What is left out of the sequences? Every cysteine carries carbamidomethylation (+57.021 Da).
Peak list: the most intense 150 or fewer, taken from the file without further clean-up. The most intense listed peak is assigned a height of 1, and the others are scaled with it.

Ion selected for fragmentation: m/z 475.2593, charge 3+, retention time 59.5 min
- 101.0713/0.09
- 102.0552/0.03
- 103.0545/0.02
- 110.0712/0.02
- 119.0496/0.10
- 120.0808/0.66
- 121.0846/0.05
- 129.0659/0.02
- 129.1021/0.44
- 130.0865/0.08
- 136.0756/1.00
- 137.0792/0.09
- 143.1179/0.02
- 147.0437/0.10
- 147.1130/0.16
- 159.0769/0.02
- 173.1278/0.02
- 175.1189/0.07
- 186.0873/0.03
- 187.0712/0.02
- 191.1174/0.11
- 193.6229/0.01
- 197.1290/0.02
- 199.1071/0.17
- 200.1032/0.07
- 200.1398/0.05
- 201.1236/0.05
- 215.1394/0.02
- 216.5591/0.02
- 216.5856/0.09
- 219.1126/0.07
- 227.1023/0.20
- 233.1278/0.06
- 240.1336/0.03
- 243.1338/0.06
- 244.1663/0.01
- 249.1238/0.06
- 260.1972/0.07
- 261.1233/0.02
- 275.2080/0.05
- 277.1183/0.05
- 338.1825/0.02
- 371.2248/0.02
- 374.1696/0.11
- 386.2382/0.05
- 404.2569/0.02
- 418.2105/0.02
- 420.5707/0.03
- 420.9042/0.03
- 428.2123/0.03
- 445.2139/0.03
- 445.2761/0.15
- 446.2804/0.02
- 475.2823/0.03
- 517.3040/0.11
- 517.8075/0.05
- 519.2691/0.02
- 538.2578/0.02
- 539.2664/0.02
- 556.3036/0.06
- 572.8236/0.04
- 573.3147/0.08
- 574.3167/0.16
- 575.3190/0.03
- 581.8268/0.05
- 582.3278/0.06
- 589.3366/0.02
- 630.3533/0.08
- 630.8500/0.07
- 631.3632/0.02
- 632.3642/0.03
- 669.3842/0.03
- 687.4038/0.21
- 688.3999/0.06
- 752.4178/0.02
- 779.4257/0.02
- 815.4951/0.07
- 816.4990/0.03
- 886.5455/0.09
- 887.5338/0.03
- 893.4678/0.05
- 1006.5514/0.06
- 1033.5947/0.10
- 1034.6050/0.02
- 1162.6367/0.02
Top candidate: FAAQLNFDIEKK (0.98)
Modifications: none
Elemental formula: C66H102N16O19
Calculated monoisotopic mass: 1422.7507 Da
Bond coverage: 8 of 11
Source protein: CCA-adding enzyme (cca, Q8DUL8)
Residues: 169-180
Precursor neutral mass: 1422.756 Da
Residues the ladder does not order: F1-A2, A3-Q4, D8-I9
Ion assignments: F immonium = 120.0808, y1-18 = 129.1021, y1 = 147.1130, a2 = 191.1174, Q immonium = 101.0713, y1-17 = 130.0865, b2 = 219.1126, y8 = 1006.5514, F immonium isotope = 121.0846, y7 = 893.4678, y2 = 275.2080, y3-18 = 386.2382, E immonium = 102.0552, y5 = 632.3642, y6 = 779.4257, y3 = 404.2569, b4 = 418.2105, y3-18^2+ = 193.6229
Probable co-eluting peptide: YPEFAKLEGQLK [z=3] - y2 = 260.1972, b2 = 261.1233, y4 = 445.2761, y5 = 574.3167, y6 = 687.4038, y7 = 815.4951

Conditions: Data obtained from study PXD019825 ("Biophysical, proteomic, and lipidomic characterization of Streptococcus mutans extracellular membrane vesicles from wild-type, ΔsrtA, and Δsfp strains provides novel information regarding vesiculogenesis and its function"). Species of origin: Streptococcus mutans serotype C. Streptococcus mutans wild type and deletion mutants of sortase A and the 4'-phosphopantetheinyl transferase Sfp were compared. These runs are the proteomes of cytoplasmic membrane preparations from each strain. The design tests how the gene deletions change the membrane proteome. Peptides were generated by digestion with trypsin. Acquisition was done on Q Exactive HF.